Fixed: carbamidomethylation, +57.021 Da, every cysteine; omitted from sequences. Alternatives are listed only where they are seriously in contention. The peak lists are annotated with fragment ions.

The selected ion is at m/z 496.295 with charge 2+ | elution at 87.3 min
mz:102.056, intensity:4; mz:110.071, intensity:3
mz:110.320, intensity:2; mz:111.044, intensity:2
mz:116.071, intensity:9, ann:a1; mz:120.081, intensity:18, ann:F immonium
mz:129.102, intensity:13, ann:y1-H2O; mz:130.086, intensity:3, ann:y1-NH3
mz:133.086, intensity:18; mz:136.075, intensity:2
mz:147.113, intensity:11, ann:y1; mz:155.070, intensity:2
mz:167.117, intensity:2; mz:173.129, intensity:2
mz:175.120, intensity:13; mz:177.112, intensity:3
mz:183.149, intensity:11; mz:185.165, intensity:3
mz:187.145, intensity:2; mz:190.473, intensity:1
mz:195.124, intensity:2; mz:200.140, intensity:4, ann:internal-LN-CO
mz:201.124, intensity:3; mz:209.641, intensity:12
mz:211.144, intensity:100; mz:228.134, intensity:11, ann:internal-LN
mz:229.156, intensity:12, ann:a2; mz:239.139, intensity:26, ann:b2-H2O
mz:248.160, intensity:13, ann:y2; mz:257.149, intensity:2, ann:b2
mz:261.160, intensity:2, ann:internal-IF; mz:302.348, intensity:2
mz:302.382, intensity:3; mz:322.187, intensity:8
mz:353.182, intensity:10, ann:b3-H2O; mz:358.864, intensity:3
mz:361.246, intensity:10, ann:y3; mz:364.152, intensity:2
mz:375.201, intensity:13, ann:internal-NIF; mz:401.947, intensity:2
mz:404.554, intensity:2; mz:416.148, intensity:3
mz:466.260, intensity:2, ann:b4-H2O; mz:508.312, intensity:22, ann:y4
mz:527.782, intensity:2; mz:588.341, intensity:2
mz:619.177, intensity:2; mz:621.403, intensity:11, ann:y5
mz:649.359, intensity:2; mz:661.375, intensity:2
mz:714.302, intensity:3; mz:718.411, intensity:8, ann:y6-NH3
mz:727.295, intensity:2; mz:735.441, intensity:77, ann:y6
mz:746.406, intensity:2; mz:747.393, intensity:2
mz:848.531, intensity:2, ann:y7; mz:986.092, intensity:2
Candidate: (ac)-TLNIFLTK [0.99]
Modifications: acetylation on the N-terminus | Calculated monoisotopic mass: 990.5750 Da | Cleavages seen: 7 of 7 | Protein: Serine/threonine-protein kinase Nek9 (NEK9, Q8TD19) | Residues: 179-186 | Taxon: Homo sapiens | Precursor neutral mass: 990.575 Da

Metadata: The sample was obtained from Homo sapiens. Sample conditions: material: cultured breast cancer cells. Digestion of the proteins employed trypsin. Fragmentation method: HCD.